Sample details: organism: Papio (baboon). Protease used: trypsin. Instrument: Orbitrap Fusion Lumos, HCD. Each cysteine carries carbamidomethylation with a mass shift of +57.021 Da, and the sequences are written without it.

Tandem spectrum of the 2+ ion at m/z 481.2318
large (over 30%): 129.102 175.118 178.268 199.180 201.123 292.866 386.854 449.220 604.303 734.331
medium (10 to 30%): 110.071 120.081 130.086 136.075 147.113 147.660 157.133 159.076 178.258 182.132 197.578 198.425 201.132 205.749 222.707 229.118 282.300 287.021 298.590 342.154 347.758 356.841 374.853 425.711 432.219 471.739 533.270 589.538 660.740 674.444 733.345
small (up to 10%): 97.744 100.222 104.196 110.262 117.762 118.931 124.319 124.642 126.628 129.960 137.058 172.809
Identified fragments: y1+ at 175.12, y4+ at 432.22, y5+ at 533.27, y6+ at 604.30, y7+ at 733.35, b2+ at 229.12, a2+ at 201.12
Ranking:
1) DLEATGAER | near certain
Elemental formula: C38H64N12O17 | Error: -2.3 ppm | Cleavages seen: 5 of 8 | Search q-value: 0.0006 | Source protein: G protein regulated inducer of neurite outgrowth 1 (GPRIN1, A0A096NAL5) | Neutral mass: 960.449 Da | Order not shown by the fragments: D1-L2, G6-E8